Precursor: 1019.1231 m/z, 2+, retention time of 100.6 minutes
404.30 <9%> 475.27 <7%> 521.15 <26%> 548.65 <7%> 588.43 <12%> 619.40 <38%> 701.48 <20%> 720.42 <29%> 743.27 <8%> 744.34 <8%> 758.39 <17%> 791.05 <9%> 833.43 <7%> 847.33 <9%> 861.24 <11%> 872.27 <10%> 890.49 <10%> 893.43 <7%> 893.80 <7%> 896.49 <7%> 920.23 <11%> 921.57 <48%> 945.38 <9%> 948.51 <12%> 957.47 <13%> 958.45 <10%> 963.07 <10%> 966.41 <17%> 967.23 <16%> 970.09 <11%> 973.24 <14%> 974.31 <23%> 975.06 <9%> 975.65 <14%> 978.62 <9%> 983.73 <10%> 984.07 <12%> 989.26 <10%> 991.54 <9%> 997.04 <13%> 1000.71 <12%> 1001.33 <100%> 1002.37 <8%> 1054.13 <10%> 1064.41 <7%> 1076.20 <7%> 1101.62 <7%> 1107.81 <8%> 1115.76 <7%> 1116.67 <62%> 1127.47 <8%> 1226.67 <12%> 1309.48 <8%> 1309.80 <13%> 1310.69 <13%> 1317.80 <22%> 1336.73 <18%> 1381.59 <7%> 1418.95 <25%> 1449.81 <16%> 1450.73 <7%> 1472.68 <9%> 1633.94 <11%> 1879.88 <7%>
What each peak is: 404.30 (b1+) | 475.27 (b2+) | 588.43 (b3+) | 619.40 (y3+) | 701.48 (b4+) | 720.42 (y4+) | 758.39 (b5+) | 833.43 (y5+) | 921.57 (b6+) | 1116.67 (y7+) | 1317.80 (b9+) | 1336.73 (y9+) | 1418.95 (b10+) | 1449.81 (y10+) | 1450.73 (y10+ iso1) | 1633.94 (y12+)
Peptide call: [TMTpro]-VAILGYPWITPAK[TMTpro] (very high)
Formula: C87[13C]14H159N17[15N]4O22
Precursor mass error: -0.2 ppm
Matched intensity: 37%
Bond coverage: 9 of 12
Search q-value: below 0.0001
From protein: Putative secreted hydrolase (KY5_0273, A0A291Q0N3)
Position in protein: 186-198
Measured neutral mass: 2036.232 Da
Residues the ladder does not order: P7-W8, P11-K13

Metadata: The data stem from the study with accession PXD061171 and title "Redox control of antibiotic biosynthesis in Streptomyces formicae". The sample under study is from Streptomyces formicae. Recorded for this sample: material: whole-cell biomass; medium: SFM agar; time: 5 days growth. Digested with trypsin. The spectra come from Orbitrap Eclipse, and fragmentation was by CID. Fragment masses are of low resolution, good to about 0.5 m/z.